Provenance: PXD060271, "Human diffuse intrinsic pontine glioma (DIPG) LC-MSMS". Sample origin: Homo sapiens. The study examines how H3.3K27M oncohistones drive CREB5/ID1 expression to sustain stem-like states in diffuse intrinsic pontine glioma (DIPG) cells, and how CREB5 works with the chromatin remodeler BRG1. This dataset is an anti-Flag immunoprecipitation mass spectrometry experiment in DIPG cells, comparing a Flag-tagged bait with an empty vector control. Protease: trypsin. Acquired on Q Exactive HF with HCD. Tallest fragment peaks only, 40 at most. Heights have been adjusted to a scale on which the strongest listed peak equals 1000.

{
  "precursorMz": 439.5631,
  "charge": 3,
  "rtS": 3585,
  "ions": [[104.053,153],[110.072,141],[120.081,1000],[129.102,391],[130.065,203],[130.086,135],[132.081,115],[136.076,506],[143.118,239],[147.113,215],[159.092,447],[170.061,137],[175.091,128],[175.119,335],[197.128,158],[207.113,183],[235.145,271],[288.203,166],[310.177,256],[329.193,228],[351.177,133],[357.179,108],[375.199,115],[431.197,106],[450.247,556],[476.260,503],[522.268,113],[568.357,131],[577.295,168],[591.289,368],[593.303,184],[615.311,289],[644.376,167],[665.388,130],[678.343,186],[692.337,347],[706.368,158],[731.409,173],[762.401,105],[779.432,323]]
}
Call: RGC[+57.0215]GTKFLSYK (confidence 0.10); or [+57.0215]-HGVVPLATYM[+15.9949]R (confidence 0.10); or H[+57.0215]GVVPLATYM[+15.9949]R (confidence 0.05)
Precursor neutral mass: 1315.667 Da
Annotated peaks under the best match:
immonium F 120.081
immonium Y 136.076
y1-H2O 129.102
y2 310.177
y1 147.113
y1-NH3 130.086